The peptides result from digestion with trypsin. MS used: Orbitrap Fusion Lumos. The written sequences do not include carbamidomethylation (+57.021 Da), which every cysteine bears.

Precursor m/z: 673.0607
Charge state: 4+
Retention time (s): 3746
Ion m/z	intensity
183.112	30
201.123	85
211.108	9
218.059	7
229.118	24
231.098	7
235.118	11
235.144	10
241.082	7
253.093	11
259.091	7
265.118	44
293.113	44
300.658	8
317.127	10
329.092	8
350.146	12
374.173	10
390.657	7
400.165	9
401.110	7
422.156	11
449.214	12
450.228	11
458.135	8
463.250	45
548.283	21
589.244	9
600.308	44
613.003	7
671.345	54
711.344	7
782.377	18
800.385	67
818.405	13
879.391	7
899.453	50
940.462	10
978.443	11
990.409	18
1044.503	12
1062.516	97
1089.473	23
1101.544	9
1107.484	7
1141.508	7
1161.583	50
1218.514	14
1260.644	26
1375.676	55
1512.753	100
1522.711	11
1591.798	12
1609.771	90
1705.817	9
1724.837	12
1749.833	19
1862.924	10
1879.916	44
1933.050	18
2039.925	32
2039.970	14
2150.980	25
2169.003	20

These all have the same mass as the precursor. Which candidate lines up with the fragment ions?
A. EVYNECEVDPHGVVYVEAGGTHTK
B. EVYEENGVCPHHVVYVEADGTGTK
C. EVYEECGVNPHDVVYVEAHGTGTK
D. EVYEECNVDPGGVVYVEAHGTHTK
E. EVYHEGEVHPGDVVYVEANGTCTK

Option C.

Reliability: firm, 99%
Peak labels: y5 (463.250) | y6 (600.308) | y6++ (300.658) | y7 (671.345) | y8 (800.385) | y9 (899.453) | y9++ (450.228) | y10 (1062.516) | y11 (1161.583) | y12 (1260.644) | y13 (1375.676) | y14 (1512.753) | y15 (1609.771) | y18 (1879.916) | y18++ (940.462) | y19 (2039.970) | y20 (2169.003) | b2 (229.118) | y8-H2O (782.377) | y10-H2O (1044.503) | y15-H2O (1591.798) | y16-H2O (1705.817) | y20-H2O (2150.980) | b2-H2O (211.108) | b3-H2O (374.173) | a2 (201.123) | CG internal (218.059) | EE-CO internal (231.098) | PH internal (235.118) | EE-H2O internal (241.082) | HD internal (253.093) | EE internal (259.091) | YE-CO internal (265.118) | YE internal (293.113) | CGV internal (317.127) | PHD internal (350.146) | YEE internal (422.156) | PHDV internal (449.214) | PHDVV internal (548.283) | PHDVVY internal (711.344)